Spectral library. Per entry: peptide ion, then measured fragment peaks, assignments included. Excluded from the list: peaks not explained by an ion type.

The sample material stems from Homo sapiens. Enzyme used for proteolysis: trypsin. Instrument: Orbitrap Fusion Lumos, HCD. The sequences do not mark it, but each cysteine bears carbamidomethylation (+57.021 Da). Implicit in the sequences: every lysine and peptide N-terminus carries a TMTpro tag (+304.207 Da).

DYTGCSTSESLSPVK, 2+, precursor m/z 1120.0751
> {136.076, 2} (Y immonium)
> {305.214, 10} (cleaved tag)
> {420.242, 31} (b1)
> {451.320, 68} (y1)
> {550.388, 5} (y2)
> {555.310, 5} (a2)
> {583.305, 15} (b2)
> {647.441, 100} (y3)
> {684.353, 17} (b3)
> {716.463, 4} (y4-H2O)
> {734.474, 59} (y4)
> {741.374, 11} (b4)
> {847.559, 9} (y5)
> {873.410, 5} (a5)
> {901.406, 13} (b5)
> {934.589, 17} (y6)
> {960.442, 4} (a6)
> {988.435, 13} (b6)
> {1061.493, 3} (a7)
> {1063.633, 8} (y7)
> {1071.476, 6} (b7-H2O)
> {1089.484, 11} (b7)
> {1111.067, 11} (p-H2O(2+))
> {1150.664, 11} (y8)
> {1158.507, 6} (b8-H2O)
> {1176.516, 8} (b8)
> {1251.710, 5} (y9)
> {1277.569, 4} (a9)
> {1287.552, 6} (b9-H2O)
> {1305.562, 20} (b9)
> {1338.742, 6} (y10)
> {1364.596, 4} (a10)
> {1374.584, 8} (b10-H2O)
> {1392.592, 24} (b10)
> {1477.680, 6} (a11)
> {1487.667, 11} (b11-H2O)
> {1498.776, 5} (y11)
> {1505.679, 16} (b11)
> {1555.795, 7} (y12)
> {1564.714, 5} (a12)
> {1574.696, 12} (b12-H2O)
> {1592.708, 23} (b12)
> {1656.847, 4} (y13)
> {1819.911, 4} (y14)
Chance of being right: 99%